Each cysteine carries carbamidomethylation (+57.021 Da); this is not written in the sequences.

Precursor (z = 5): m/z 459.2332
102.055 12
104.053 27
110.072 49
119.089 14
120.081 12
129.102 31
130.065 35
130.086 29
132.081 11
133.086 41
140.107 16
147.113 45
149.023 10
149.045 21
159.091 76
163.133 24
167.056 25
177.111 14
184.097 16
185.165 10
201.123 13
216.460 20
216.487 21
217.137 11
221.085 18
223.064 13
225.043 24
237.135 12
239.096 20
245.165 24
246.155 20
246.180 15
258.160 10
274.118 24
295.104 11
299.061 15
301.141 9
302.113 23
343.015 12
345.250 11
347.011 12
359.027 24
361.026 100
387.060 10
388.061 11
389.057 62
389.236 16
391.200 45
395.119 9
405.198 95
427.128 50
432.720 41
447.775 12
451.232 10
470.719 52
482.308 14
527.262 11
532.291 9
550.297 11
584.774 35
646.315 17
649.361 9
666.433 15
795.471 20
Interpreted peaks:
147.113	y1
246.180	y2
345.250	y3
482.308	y4
405.198	b6++
470.719	b7++
527.262	b8++
584.774	b9++
129.102	y1-H2O
130.086	y1-NH3
102.055	imm. E
104.053	imm. M
110.072	imm. H
159.091	imm. W
Interpretation: RKEEEHMIDWVEK[Succinyl]HVVK, 99%
Precursor error: -3.2 ppm
Matched intensity: 33%
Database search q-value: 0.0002
From protein: ATP synthase peripheral stalk subunit b, mitochondrial (Atp5pb, Q9CQQ7)
Location: 209-225
Protein's organism: Mus musculus
Measured neutral mass: 2291.130 Da
Order not shown by the fragments: R1-H6, W10-K13

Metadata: Species of origin: Mus musculus. Protein cleavage by trypsin. Spectra from Q Exactive HF, fragmentation method HCD.